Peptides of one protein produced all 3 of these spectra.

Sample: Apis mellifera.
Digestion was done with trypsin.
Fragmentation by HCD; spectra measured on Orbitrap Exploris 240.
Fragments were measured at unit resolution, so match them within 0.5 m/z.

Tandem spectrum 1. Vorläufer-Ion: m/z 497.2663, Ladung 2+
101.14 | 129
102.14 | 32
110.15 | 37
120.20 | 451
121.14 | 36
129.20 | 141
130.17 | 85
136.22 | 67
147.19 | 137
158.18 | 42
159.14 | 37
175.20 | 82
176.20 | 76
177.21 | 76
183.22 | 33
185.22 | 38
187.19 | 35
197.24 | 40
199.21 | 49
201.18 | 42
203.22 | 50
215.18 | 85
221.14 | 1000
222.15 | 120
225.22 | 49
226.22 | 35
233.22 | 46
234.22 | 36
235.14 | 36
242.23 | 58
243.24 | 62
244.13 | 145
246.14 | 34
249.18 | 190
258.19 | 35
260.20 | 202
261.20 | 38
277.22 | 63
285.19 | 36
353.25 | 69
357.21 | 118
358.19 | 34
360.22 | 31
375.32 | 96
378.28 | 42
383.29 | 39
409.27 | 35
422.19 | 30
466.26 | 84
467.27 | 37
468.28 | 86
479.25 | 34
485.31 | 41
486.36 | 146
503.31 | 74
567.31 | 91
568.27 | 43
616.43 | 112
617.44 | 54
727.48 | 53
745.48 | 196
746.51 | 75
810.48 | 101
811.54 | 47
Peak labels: 147.19 [y(1) +K]; 260.20 [y(2) +L]; 375.32 [y(3) +D]; 503.31 [y(4) +Q]; 616.43 [y(5) +I]; 745.48 [y(6) +E]; 249.18 [b(2) +TF]; 378.28 [b(3) +E]; 129.20 [y(1)-H2O]; 242.23 [y(2)-H2O]; 357.21 [y(3)-H2O]; 485.31 [y(4)-H2O]; 486.36 [y(4)-NH3]; 727.48 [y(6)-H2O]; 360.22 [b(3)-H2O]; 221.14 [a(2)]; 120.20 [immonium F]; 617.44 [y(5) 13C]; 746.51 [y(6) 13C]
Ranked matches:
1. TFEIQDLK: firm, 99%

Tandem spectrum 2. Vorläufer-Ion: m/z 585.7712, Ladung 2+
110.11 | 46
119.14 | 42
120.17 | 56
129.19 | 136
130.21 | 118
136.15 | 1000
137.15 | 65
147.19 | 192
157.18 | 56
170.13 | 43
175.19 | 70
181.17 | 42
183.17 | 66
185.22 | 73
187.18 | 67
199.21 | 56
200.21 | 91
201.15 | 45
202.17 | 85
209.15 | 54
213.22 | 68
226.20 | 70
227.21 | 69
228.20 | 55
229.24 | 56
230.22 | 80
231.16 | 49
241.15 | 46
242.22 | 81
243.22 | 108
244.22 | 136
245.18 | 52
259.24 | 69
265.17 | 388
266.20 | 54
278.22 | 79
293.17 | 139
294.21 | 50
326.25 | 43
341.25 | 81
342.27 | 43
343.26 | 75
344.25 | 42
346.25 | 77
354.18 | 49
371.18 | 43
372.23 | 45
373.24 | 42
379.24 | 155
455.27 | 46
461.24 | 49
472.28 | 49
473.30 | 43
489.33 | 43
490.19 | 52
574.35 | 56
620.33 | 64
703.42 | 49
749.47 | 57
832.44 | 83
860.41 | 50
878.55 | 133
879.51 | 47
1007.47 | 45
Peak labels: 147.19 [y(1) +K]; 278.22 [y(2) +M]; 379.24 [y(3) +T]; 620.33 [y(5) +LQ]; 749.47 [y(6) +E]; 878.55 [y(7) +E]; 293.17 [b(2) +YE]; 129.19 [y(1)-H2O]; 489.33 [y(4)-H2O]; 860.41 [y(7)-H2O]; 265.17 [a(2)]; 879.51 [y(7) 13C]
Ranked matches:
1. YEEELQTMK: firm, 99%

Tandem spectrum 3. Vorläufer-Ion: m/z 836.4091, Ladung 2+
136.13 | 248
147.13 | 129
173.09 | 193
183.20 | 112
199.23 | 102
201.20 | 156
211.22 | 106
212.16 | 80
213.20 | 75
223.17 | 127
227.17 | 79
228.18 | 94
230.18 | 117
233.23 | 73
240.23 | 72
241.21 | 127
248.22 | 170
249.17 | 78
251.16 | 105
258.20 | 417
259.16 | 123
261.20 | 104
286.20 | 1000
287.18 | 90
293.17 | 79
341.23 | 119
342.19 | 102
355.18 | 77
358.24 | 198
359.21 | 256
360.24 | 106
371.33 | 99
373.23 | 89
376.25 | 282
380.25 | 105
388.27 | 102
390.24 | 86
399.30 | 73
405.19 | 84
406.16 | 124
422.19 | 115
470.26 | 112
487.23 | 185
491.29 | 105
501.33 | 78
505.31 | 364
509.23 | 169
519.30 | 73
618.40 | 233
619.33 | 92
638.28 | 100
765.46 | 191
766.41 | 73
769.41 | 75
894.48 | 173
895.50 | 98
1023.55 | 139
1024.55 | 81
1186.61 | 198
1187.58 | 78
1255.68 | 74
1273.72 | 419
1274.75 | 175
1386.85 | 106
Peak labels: 147.13 [y(1) +K]; 248.22 [y(2) +T]; 376.25 [y(3) +Q]; 505.31 [y(4) +E]; 618.40 [y(5) +L]; 765.46 [y(6) +F]; 894.48 [y(7) +E]; 1023.55 [y(8) +E]; 1186.61 [y(9) +Y]; 1273.72 [y(10) +S]; 1386.85 [y(11) +I]; 173.09 [b(2) +DG]; 286.20 [b(3) +L]; 399.30 [b(4) +I]; 230.18 [y(2)-H2O]; 358.24 [y(3)-H2O]; 359.21 [y(3)-NH3]; 487.23 [y(4)-H2O]; 1255.68 [y(10)-H2O]; 258.20 [a(3)]; 371.33 [a(4)]; 136.13 [immonium Y]; 619.33 [y(5) 13C]; 766.41 [y(6) 13C]; 895.50 [y(7) 13C]; 1024.55 [y(8) 13C]; 1187.58 [y(9) 13C]; 1274.75 [y(10) 13C]
Ranked matches:
1. DGLISYEEFLEQTK: firm, 99%

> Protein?
Nucleobindin-2 (LOC408600, A0A7M7III5).

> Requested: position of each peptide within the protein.
TFEIQDLK (139-146), YEEELQTMK (193-201), DGLISYEEFLEQTK (300-313).

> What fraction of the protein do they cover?
31 of 534 residues (6%).